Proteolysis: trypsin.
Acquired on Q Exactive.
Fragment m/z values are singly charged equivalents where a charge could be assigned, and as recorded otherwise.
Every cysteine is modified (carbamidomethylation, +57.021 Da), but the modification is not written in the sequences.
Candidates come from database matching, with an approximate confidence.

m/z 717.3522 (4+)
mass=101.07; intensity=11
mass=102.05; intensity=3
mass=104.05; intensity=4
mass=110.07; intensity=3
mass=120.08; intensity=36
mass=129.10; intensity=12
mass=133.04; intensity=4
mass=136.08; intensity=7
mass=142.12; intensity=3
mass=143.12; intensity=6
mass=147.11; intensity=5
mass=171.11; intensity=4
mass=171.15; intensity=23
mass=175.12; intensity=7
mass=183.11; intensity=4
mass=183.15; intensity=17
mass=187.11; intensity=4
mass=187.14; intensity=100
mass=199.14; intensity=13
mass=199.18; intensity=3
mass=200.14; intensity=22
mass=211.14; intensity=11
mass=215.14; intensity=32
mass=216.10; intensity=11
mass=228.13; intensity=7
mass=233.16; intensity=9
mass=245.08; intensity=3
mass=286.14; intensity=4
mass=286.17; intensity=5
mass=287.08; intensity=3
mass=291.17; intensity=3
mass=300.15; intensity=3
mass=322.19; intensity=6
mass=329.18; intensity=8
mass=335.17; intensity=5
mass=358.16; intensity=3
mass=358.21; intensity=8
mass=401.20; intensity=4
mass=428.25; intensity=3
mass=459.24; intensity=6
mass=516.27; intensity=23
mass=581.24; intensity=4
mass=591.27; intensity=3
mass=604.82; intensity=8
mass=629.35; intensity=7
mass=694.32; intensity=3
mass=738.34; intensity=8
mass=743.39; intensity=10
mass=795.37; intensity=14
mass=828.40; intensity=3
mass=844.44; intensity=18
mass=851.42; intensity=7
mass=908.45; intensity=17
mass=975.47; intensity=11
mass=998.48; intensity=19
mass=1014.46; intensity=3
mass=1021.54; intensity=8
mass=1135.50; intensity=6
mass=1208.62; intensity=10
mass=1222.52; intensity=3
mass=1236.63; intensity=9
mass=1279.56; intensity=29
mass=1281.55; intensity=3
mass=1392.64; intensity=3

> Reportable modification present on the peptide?
None.

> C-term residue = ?
That is arginine (R).

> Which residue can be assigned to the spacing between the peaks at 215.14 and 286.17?
The spacing of 71.03 matches alanine (A), whose residue mass is 71.04.

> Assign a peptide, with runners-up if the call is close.
TLADVAGDKIDEVFIGSCMTNIGHFR [high]

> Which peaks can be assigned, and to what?
- a2, 187.14
- imm(F), 120.08
- b2, 215.14
- y11, 1279.56
- y4, 516.27
- int. NI-CO, 200.14
- y7, 844.44
- y8, 975.47
- int. TN, 216.10
- y6, 743.39
- int. TNI, 329.18
- int. NI, 228.13
- y1, 175.12
- y5, 629.35
- y2, 322.19
- y3, 459.24
- int. VA-CO, 143.12
- y9, 1135.50
- b3, 286.17
- imm(C(cam)), 133.04
- int. ADV, 286.14
- imm(M), 104.05
- int. VA, 171.11
- b4, 401.20
- imm(H), 110.07
- y12, 1392.64
- int. IDE, 358.16
- imm(E), 102.05
- y10, 1222.52
- int. DE, 245.08
- int. LAD, 300.15

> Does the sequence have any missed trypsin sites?
1; cleavage was missed after K9.

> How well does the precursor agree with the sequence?
We calculate m/z 717.3520, so the error is +0.3 ppm.